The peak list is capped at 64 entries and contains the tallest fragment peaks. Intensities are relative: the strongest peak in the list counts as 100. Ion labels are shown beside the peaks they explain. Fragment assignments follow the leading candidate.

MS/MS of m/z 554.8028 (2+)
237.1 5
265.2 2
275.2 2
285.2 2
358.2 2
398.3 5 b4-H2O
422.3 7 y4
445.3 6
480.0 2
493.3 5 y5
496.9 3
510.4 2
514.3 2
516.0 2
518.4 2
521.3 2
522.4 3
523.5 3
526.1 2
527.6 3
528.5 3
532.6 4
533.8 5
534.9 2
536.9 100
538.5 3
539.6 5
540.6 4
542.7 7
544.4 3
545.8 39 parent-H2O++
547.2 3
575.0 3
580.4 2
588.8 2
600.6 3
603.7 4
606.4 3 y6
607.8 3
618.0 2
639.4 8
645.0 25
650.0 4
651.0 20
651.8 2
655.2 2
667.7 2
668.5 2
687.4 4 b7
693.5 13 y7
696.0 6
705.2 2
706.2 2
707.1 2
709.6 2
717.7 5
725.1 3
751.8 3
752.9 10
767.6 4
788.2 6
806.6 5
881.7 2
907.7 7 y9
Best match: [Carbamidomethyl]-GSTLSIAFAGK, moderate
Measured neutral mass: 1107.591 Da

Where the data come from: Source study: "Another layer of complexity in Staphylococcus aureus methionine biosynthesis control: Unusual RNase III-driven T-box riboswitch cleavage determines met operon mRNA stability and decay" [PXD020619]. Sampled organism(s): Staphylococcus aureus subsp. aureus str. Newman. Sample conditions: strain: Newman; material: cells; medium: chemically defined medium without methionine; treatment: methionine addition after methionine deprivation; dose: 10 mM methionine; time: 60 min after methionine addition; method: Orbitrap Elite, label-free. Digested with trypsin. The peptide ions were fragmented by CID. Low-resolution MS/MS; allow 0.5 m/z on fragment masses.